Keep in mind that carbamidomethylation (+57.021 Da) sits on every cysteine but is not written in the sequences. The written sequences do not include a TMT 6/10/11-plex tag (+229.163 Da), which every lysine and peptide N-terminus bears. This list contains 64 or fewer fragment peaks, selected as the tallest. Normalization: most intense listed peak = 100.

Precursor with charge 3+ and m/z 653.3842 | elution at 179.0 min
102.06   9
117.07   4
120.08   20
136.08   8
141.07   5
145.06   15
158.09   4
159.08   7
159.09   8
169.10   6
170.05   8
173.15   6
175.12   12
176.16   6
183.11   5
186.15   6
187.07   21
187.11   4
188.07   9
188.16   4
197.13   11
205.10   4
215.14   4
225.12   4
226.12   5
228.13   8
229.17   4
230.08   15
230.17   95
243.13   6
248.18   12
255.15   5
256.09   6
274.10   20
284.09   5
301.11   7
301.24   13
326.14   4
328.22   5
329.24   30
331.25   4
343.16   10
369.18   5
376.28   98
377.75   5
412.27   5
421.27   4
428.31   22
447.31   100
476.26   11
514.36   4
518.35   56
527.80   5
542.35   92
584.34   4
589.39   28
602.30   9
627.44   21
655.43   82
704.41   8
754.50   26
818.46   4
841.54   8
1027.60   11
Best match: VVNIVSGELNDAAAK (99%)
Mods: only the fixed ones | Elemental formula: C80[13C]8H150N20[15N]2O27 | Calculated monoisotopic mass: 1957.1250 Da | Precursor mass error: +3.0 ppm | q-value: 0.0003 | Observed mass: 1957.131 Da | Order taken from the database: G7-E8
Ion assignments: 102.06 (imm(E)), 117.07 (SG-CO internal), 145.06 (SG internal), 159.08 (GE-CO internal), 169.10 (VS-H2O internal), 187.07 (GE internal), 187.11 (VS internal), 215.14 (EL-CO internal), 225.12 (EL-H2O internal), 228.13 (NI internal), 230.08 (ND internal), 230.17 (cleaved tag), 243.13 (EL internal), 256.09 (SGE-H2O internal), 274.10 (SGE internal), 301.11 (NDA internal), 301.24 (a1), 329.24 (b1), 343.16 (LND internal), 376.28 (y1), 428.31 (b2), 447.31 (y2), 514.36 (a3), 518.35 (y3), 542.35 (b3), 589.39 (y4), 627.44 (a4), 655.43 (b4), 704.41 (y5), 754.50 (b5), 818.46 (y6), 841.54 (b6), 1027.60 (b8)

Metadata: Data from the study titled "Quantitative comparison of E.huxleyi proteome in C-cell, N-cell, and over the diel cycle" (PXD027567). The sample under study is from Emiliania huxleyi. Proteolytic enzyme: trypsin. Run on Q Exactive HF, fragmented with HCD.